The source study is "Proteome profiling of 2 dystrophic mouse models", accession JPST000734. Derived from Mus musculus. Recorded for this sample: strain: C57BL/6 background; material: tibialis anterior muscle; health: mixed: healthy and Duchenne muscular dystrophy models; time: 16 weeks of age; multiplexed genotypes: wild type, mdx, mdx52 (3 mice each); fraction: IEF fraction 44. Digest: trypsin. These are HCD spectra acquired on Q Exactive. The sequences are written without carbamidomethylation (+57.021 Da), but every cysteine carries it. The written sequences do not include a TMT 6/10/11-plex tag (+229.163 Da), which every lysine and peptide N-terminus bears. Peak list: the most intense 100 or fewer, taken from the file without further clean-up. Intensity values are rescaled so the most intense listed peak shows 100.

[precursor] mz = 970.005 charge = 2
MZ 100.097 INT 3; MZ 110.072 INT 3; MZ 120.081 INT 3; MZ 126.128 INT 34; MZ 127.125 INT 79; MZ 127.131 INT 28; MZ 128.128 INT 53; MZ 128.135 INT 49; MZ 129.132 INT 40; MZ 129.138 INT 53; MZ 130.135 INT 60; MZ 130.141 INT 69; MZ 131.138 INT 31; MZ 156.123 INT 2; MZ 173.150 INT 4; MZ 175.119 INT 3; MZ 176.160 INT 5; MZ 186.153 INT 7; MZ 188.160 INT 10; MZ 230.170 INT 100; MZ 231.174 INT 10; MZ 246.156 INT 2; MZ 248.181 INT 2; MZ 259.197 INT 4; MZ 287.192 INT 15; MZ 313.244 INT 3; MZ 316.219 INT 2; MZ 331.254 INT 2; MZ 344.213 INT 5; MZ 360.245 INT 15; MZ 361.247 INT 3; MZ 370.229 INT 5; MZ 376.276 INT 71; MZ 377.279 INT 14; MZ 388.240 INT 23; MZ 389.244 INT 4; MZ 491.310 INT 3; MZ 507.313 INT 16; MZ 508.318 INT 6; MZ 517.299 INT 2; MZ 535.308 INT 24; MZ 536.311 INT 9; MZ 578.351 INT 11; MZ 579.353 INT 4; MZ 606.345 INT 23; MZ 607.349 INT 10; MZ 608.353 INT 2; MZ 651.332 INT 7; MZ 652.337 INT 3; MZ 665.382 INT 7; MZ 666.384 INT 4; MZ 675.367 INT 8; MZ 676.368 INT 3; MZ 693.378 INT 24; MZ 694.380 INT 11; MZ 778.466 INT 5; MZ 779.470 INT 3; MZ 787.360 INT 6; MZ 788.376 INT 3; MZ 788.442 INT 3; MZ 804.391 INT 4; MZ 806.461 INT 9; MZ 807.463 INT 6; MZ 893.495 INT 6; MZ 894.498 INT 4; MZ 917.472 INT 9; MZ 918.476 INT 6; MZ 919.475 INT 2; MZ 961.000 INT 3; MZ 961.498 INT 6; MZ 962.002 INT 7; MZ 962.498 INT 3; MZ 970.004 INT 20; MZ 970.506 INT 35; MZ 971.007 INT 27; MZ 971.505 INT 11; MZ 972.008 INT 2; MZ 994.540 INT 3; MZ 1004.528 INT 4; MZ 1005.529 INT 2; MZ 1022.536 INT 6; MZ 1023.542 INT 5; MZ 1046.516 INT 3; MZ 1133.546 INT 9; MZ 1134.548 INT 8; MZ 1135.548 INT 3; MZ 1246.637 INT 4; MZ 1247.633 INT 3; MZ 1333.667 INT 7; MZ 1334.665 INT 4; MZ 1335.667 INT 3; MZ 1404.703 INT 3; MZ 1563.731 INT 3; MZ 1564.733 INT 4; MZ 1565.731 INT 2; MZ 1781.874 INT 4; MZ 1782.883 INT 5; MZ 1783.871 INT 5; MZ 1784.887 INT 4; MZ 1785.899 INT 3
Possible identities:
* GTFASLSELH[Oxidation]CDK: high
Chemical formula: C78[13C]8H137N19[15N]2O27S
Calculated monoisotopic mass: 1937.9923 Da
Matched intensity: 93%
Backbone bonds with an ion: 11 of 12
Order taken from the database: C11-D12
Marked peaks: {"110.072": "Imm-H", "120.081": "Imm-F", "126.128": "reporter", "127.125": "reporter", "127.131": "reporter", "128.128": "reporter", "128.135": "reporter", "129.132": "reporter", "129.138": "reporter", "130.135": "reporter", "130.141": "reporter", "131.138": "reporter", "230.170": "cleaved tag", "231.174": "cleaved tag 13C", "259.197": "a1", "287.192": "b1", "360.245": "a2", "361.247": "a2 13C", "370.229": "b2-H2O", "376.276": "y1", "377.279": "y1 13C", "388.240": "b2", "389.244": "b2 13C", "507.313": "a3", "508.318": "a3 13C", "517.299": "b3-H2O", "535.308": "b3", "536.311": "b3 13C", "578.351": "a4", "579.353": "a4 13C", "606.345": "b4", "607.349": "b4 13C", "608.353": "b4 13C2", "651.332": "y3", "652.337": "y3 13C", "665.382": "a5", "666.384": "a5 13C", "675.367": "b5-H2O", "676.368": "b5-H2O 13C", "693.378": "b5", "694.380": "b5 13C", "778.466": "a6", "779.470": "a6 13C", "787.360": "y4-NH3", "804.391": "y4", "806.461": "b6", "807.463": "b6 13C", "893.495": "b7", "894.498": "b7 13C", "917.472": "y5", "918.476": "y5 13C", "919.475": "y5 13C2", "961.000": "prec-H2O++", "961.498": "prec-NH3++", "962.002": "prec-NH3++ 13C", "962.498": "prec-NH3++ 13C2", "970.004": "prec++", "970.506": "prec++ 13C", "971.007": "prec++ 13C2", "971.505": "prec++ 13C3", "994.540": "a8", "1004.528": "b8-H2O", "1005.529": "b8-H2O 13C", "1022.536": "b8", "1023.542": "b8 13C", "1046.516": "y6", "1133.546": "y7", "1134.548": "y7 13C", "1135.548": "y7 13C2", "1246.637": "y8", "1247.633": "y8 13C", "1333.667": "y9", "1334.665": "y9 13C", "1335.667": "y9 13C2", "1404.703": "y10", "1563.731": "b12", "1564.733": "b12 13C", "1565.731": "b12 13C2"}